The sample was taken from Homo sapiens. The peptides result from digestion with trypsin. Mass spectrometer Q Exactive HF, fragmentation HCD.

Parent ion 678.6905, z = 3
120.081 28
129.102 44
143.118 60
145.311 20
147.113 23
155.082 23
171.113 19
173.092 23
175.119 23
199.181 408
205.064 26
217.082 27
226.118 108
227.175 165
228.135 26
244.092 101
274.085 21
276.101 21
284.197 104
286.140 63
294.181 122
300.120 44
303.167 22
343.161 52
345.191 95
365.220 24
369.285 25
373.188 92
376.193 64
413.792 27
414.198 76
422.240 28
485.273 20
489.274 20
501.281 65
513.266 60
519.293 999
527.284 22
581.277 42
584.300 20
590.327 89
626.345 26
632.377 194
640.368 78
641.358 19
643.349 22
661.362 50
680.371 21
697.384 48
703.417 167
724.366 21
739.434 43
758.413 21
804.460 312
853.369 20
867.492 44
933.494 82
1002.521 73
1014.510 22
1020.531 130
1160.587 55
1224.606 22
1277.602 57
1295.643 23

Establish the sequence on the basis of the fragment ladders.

Precursor record: m/z 678.6905 | charge 3+ | neutral mass 2033.050 Da.

y-ion series, C-terminus onward, starting at 19.018 (water plus a proton):
y1 147.113: +128.095 = K
y2 294.181: +147.068 = F
y3 365.220: +71.039 = A
y4 422.240: +57.020 = G
y5 519.293: +97.053 = P
y6 632.377: +113.084 = L/I
y7 703.417: +71.040 = A
y8 804.460: +101.043 = T
y9 933.494: +129.034 = E
y10 1020.531: +87.037 = S
y12 1224.606: +204.075 = a gap consistent with F + G, or G + M(+15.99)
y13 1295.643: +71.037 = A
Between the last y ion and the whole peptide (MH+): 738.41 = a stretch that the mass alone does not identify

The b series goes from the N-terminus, and its starting value is a proton (1.007):
b2 227.175: +226.168 = maybe L/I + L/I
b3 284.197: +57.022 = G
b? 640.368: +356.171 = a stretch that the mass alone does not identify
b? 739.434: +99.066 = V
b? 867.492: +128.058 = a gap consistent with Q, or A + G

Given the precursor mass, the b ion at 867.492 and the y ion at 1224.606 break bonds that are 57.03 apart: G
Given the precursor mass, the b ion at 867.492 and the y ion at 1020.531 break bonds that are 147.04 apart: M(+15.99)

Result: {226.168}G{356.171}VAGM[+15.9949]SETALPGAFK, incomplete where a mass is shown. Each L may be isoleucine.

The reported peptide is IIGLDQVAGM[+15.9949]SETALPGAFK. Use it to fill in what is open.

The gap of 226.168 is II, calculated 226.168.
The gap of 356.171 is LDQ, calculated 356.170.
Whole peptide: calculated 2033.050 Da, measured 2033.050.

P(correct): 99%
Ion assignments:
- 147.113: y1+
- 294.181: y2+
- 365.220: y3+
- 422.240: y4+
- 519.293: y5+
- 632.377: y6+
- 703.417: y7+
- 804.460: y8+
- 933.494: y9+
- 1020.531: y10+
- 1224.606: y12+
- 1295.643: y13+
- 227.175: b2+
- 284.197: b3+
- 640.368: b6+
- 739.434: b7+
- 867.492: b9+
- 129.102: y1-H2O+
- 1002.521: y10-H2O+
- 1277.602: y13-H2O+
- 199.181: a2+
- 143.118: internal-IG-CO
- 155.082: internal-PG
- 171.113: internal-IG
- 173.092: internal-TA
- 205.064: internal-GM[+15.9949]
- 217.082: internal-SE
- 226.118: internal-PGA
- 228.135: internal-QV
- 244.092: internal-DQ
- 276.101: internal-AGM[+15.9949]
- 286.140: internal-GLD
- 343.161: internal-DQV
- 373.188: internal-PGAF
- 414.198: internal-GLDQ
- 120.081: F immonium